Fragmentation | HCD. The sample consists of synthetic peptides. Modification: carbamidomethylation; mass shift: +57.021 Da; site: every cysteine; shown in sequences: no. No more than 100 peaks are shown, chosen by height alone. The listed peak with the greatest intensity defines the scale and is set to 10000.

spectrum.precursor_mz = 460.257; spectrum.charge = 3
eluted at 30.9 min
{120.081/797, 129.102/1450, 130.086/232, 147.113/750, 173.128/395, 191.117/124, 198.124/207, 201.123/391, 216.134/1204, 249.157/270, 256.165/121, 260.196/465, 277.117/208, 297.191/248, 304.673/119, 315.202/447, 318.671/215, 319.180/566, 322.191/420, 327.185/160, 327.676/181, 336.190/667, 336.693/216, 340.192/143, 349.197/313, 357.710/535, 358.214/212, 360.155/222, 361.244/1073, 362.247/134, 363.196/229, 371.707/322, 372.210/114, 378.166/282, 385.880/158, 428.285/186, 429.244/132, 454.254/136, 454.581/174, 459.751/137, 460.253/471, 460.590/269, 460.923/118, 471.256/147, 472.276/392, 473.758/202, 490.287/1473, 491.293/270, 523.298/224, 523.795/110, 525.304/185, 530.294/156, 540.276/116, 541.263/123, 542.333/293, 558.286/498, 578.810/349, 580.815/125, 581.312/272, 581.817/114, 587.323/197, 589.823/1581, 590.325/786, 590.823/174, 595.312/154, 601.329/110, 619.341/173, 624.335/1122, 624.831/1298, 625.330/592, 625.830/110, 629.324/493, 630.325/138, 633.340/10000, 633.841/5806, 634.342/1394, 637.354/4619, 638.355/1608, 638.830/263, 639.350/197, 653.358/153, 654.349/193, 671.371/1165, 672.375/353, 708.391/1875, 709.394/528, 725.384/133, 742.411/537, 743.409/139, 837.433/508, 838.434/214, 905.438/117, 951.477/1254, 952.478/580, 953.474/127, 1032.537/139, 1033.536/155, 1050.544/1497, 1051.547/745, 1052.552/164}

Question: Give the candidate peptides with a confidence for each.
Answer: LSKVNEAFETLK
Conf.: very high

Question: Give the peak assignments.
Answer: F immonium (120.081); y1-H2O (129.102); y1-NH3 (130.086); y1 (147.113); a2 (173.128); internal-SK-H2O (198.124); b2 (201.123); internal-SK (216.134); y2 (260.196); internal-FE (277.117); internal-SKV-H2O (297.191); internal-SKV (315.202); y5^2 (319.180); b6-H2O^2 (327.185); b6-NH3^2 (327.676); b6^2 (336.190); b6^2 13C (336.693); internal-FET-H2O (360.155); y3 (361.244); y3 13C (362.247); b7-NH3^2 (363.196); b7^2 (371.707); b7^2 13C (372.210); internal-FET (378.166); b4 (428.285); internal-SKVN (429.244); precursor-H2O^3 (454.254); precursor-NH3^3 (454.581); precursor^3 (460.253); precursor^3 13C (460.590); precursor^3 13C2 (460.923); internal-KVNE (471.256); y4-H2O (472.276); y4 (490.287); y4 13C (491.293); b5-NH3 (525.304); b5 (542.333); y10-H2O^2 (580.815); y10-NH3^2 (581.312); y10-NH3^2 13C (581.817); y10^2 (589.823); y10^2 13C (590.325); y10^2 13C2 (590.823); y5-H2O (619.341); y11-H2O^2 (624.335); y11-NH3^2 (624.831); y11-NH3^2 13C (625.330); y11-NH3^2 13C2 (625.830); y11^2 (633.340); y11^2 13C (633.841); y11^2 13C2 (634.342); y5 (637.354); y5 13C (638.355); b6-H2O (653.358); b6-NH3 (654.349); b6 (671.371); b6 13C (672.375); y6 (708.391); y6 13C (709.394); b7-NH3 (725.384); b7 (742.411); b7 13C (743.409); y7 (837.433); y7 13C (838.434); y8 (951.477); y8 13C (952.478); y8 13C2 (953.474); y9-H2O (1032.537); y9-H2O 13C (1033.536); y9 (1050.544); y9 13C (1051.547); y9 13C2 (1052.552)

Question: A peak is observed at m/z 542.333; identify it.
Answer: The m/z 542.333 peak is b5, meaning the first 5 residues (LSKVN), charge 1+.